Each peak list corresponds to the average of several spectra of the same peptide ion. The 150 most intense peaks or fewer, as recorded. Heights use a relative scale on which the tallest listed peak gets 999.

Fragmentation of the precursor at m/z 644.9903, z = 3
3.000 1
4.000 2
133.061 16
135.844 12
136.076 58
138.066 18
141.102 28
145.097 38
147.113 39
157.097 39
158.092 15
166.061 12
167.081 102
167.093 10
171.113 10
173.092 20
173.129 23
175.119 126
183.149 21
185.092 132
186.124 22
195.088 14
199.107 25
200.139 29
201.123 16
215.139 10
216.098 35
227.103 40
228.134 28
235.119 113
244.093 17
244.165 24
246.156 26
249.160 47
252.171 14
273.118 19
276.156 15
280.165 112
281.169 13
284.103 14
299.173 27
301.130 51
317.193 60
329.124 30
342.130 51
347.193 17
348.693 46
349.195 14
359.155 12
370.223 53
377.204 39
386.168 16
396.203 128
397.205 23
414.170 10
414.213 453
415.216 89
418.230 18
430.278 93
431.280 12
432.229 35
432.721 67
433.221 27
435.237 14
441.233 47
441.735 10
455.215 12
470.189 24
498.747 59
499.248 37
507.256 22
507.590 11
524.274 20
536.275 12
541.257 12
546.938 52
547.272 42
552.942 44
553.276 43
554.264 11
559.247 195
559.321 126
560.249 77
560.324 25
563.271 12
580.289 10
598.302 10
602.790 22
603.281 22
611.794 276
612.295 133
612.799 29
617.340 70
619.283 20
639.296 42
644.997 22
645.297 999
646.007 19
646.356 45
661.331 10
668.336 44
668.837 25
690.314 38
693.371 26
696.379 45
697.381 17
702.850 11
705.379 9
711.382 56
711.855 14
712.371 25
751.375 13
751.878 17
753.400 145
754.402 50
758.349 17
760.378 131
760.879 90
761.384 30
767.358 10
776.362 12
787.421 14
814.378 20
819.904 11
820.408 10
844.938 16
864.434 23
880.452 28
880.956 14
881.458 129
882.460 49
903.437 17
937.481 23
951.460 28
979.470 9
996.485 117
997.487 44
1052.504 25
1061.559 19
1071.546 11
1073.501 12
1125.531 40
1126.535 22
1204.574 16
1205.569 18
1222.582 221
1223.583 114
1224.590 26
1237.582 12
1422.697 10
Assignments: [(136.076, "imm. Y"), (157.097, "PS-CO internal"), (158.092, "y1-NH3"), (167.081, "PS-H2O internal"), (167.093, "GH-CO internal"), (173.129, "SL-CO internal"), (175.119, "y1"), (185.092, "PS internal"), (195.088, "GH internal"), (199.107, "PE-CO internal"), (201.123, "SL internal"), (216.098, "N(+0.98)Q-CO internal"), (227.103, "PE internal"), (235.119, "HP internal"), (244.093, "N(+0.98)Q internal"), (246.156, "y2"), (249.160, "a2"), (280.165, "y5++"), (301.130, "YH internal"), (317.193, "y3"), (342.130, "PEN(+0.98) internal"), (347.193, "b6-H2O++"), (348.693, "y6++"), (349.195, "y6++ iso1"), (377.204, "y7++"), (396.203, "b3-H2O"), (397.205, "b3-H2O iso1"), (414.213, "b3"), (415.216, "b3 iso1"), (430.278, "y4"), (431.280, "y4 iso1"), (432.229, "y8-H2O++"), (432.721, "y8-NH3++"), (433.221, "y8-NH3++ iso1"), (435.237, "HPSL internal"), (441.233, "y8++"), (441.735, "y8++ iso1"), (455.215, "LPEN(+0.98) internal"), (470.189, "PEN(+0.98)Q internal"), (498.747, "y9++"), (499.248, "y9++ iso1"), (507.256, "y14+++"), (507.590, "y14+++ iso1"), (524.274, "PSLPE internal"), (552.942, "y15+++"), (553.276, "y15+++ iso1"), (554.264, "y10-H2O++"), (559.321, "y5"), (560.324, "y5 iso1"), (563.271, "y10++"), (580.289, "b5-H2O"), (598.302, "b5"), (602.790, "y11-H2O++"), (603.281, "y11-NH3++"), (611.794, "y11++"), (612.295, "y11++ iso1"), (612.799, "y11++ iso2"), (639.296, "PSLPEN(+0.98) internal"), (644.997, "precursor+++"), (668.336, "y12++"), (668.837, "y12++ iso1"), (693.371, "b6-H2O"), (696.379, "y6"), (697.381, "y6 iso1"), (702.850, "y13-H2O++"), (711.382, "b6"), (711.855, "y13++"), (751.375, "y14-H2O++"), (751.878, "y14-H2O++ iso1"), (753.400, "y7"), (754.402, "y7 iso1"), (760.378, "y14++"), (760.879, "y14++ iso1"), (761.384, "y14++ iso2"), (819.904, "y15-H2O++"), (820.408, "y15-H2O++ iso1"), (864.434, "y8-NH3"), (881.458, "y8"), (882.460, "y8 iso1"), (937.481, "b8"), (996.485, "y9"), (997.487, "y9 iso1"), (1052.504, "b9"), (1125.531, "y10"), (1126.535, "y10 iso1"), (1204.574, "y11-H2O"), (1205.569, "y11-H2O iso1"), (1222.582, "y11"), (1223.583, "y11 iso1"), (1224.590, "y11 iso2"), (1237.582, "b11"), (1422.697, "y13")]
Candidate: LYHPSLPEN(+0.98)QGHEIAAR (99%)
PTMs: deamidation on N9; Calculated monoisotopic mass: 1931.9490 Da; Cleavages seen: 15 of 16; From protein: Cystathionine gamma-synthase (metB, P00935); Location: 275-291; Taxon: Escherichia coli; Residues the ladder does not order: L1-Y2

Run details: The biological material was derived from Escherichia coli. The fragments were produced by HCD.